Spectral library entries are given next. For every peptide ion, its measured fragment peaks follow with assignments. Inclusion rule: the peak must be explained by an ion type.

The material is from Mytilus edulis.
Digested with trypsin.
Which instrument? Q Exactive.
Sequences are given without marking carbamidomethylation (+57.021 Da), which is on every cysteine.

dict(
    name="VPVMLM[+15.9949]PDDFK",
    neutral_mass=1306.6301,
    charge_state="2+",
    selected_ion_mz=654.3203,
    m_z=[120.081, 169.133, 197.128, 129.102, 621.284, 294.180, 1012.447, 147.113, 948.450, 685.339, 130.086, 881.403, 817.405, 1047.505, 328.112, 1111.510, 409.205, 704.324, 604.783, 328.166, 296.195, 588.284, 687.348],
    y=[100, 81, 75, 62, 55, 46, 41, 36, 33, 31, 23, 20, 17, 17, 15, 15, 14, 13, 12, 12, 7, 6, 6],
    label=["immonium F", "a2", "b2", "y1-H2O", "y5", "y2", "y8", "y1", "y8-CH4SO", "internal PVMLM[+15.9949]P", "y1-NH3", "y7", "y7-CH4SO", "y9-CH4SO", "internal PDD", "y9", "y3", "y6-CH4SO", "y10++", "internal PVM", "b3", "internal PVMLM[+15.9949]", "b6"]
)
Confidence in the match: 0.98

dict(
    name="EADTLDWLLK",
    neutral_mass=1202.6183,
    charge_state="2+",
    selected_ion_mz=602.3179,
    m_z=[86.097, 674.387, 84.081, 129.102, 147.113, 415.196, 260.196, 84.045, 183.077, 173.092, 302.112, 130.086, 787.472, 159.091, 399.149, 559.356, 373.280, 102.055, 1003.539, 217.081, 88.040, 888.516, 189.086, 298.103, 330.165, 199.071, 528.281, 229.118, 312.155, 201.087, 201.123, 274.118, 445.193],
    y=[100, 47, 43, 39, 38, 33, 32, 31, 30, 30, 29, 27, 26, 24, 24, 23, 20, 18, 14, 14, 13, 12, 12, 11, 10, 9, 5, 5, 5, 4, 4, 4, 4],
    label=["immonium L/I", "y5", "immonium K-NH3", "y1-H2O", "y1", "internal LDW", "y2", "immonium E-H2O", "b2-H2O", "a2", "internal DW", "y1-NH3", "y6", "immonium W", "b4-H2O", "y4", "y3", "a1", "y8", "internal DT", "immonium D", "y7", "internal DT-CO", "b3-H2O", "internal DTL", "internal DT-H2O", "internal LDWL", "internal LD", "internal DTL-H2O", "b2", "internal LD-CO", "internal DW-CO", "internal DTLD"]
)
Confidence in the match: 0.99

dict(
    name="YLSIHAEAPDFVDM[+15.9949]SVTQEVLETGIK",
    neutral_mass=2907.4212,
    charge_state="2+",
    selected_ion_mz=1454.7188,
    m_z=[885.448, 814.402, 1959.985, 685.370, 2024.004, 418.265, 660.392, 614.330, 547.308, 1117.611, 1386.745, 1458.678, 867.428, 277.154, 888.503, 586.331, 857.453, 1565.779, 786.411, 346.175, 1097.521, 364.185, 338.145, 209.102, 338.182, 1747.907, 2231.106, 320.136, 574.249, 759.453, 317.219, 249.160, 213.086],
    y=[100, 61, 55, 51, 48, 44, 41, 34, 32, 25, 23, 22, 12, 12, 12, 12, 11, 11, 10, 10, 10, 10, 9, 9, 9, 9, 9, 7, 7, 7, 6, 6, 5],
    label=["b8", "b7", "y18-CH4SO", "b6", "y18", "y4", "y6", "b5", "y5", "y10", "y13-CH4SO", "b13", "b8-H2O", "b2", "y8", "a5", "a8", "y14", "a7", "b3-H2O", "b10", "b3", "internal HAE", "internal HA", "internal SIH", "y16-CH4SO", "y21-CH4SO", "internal HAE-H2O", "internal PDFVD", "y7", "y3", "a2", "internal PD"]
)
Confidence in the match: 0.99

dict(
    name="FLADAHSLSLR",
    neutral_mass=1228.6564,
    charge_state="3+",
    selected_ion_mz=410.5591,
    m_z=[120.081, 575.347, 86.097, 110.071, 233.164, 356.707, 175.118, 485.258, 488.318, 712.407, 209.104, 347.702, 392.227, 261.159, 187.071, 783.443, 201.122, 375.235, 383.222, 173.128, 449.740, 157.133, 158.092, 183.112, 300.155, 181.108, 271.176, 476.256, 225.098, 159.076, 185.128, 395.165],
    y=[100, 46, 36, 26, 19, 12, 12, 8, 8, 7, 6, 6, 5, 5, 4, 3, 3, 3, 3, 3, 3, 3, 3, 3, 2, 2, 2, 2, 2, 2, 2, 1],
    label=["immonium F", "y5", "immonium L/I", "immonium H", "a2", "y6++", "y1", "y9++", "y4", "y6", "internal AH", "y6-H2O++", "y7++", "b2", "internal AD", "y7", "internal SL", "y3", "y7-H2O++", "internal SL-CO", "y8++", "internal LA-CO", "y1-NH3", "internal SL-H2O", "internal LAD", "internal AH-CO", "y2-NH3", "y9-H2O++", "internal HS", "internal AD-CO", "internal LA", "internal ADAH"]
)
Confidence in the match: 0.99

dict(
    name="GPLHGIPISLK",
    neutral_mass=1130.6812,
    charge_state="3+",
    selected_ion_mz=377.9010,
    m_z=[86.096, 347.227, 110.071, 147.112, 557.365, 84.081, 129.102, 130.086, 298.175, 460.311, 279.189, 127.086, 547.333, 575.328, 260.196, 462.244, 308.170, 405.223, 155.081, 432.766, 434.249, 411.259, 727.472, 268.164],
    y=[100, 68, 64, 62, 50, 47, 45, 40, 35, 33, 29, 27, 22, 22, 20, 15, 13, 13, 13, 9, 7, 6, 6, 4],
    label=["immonium L/I", "y3", "immonium H", "y1", "y5", "immonium K-NH3", "y1-H2O", "y1-NH3", "internal PIS", "y4", "y5++", "a2", "a6", "b6", "y2", "b5", "internal LHG", "b4", "b2", "y8++", "a5", "internal IPIS", "y7", "b3"]
)
Confidence in the match: 0.99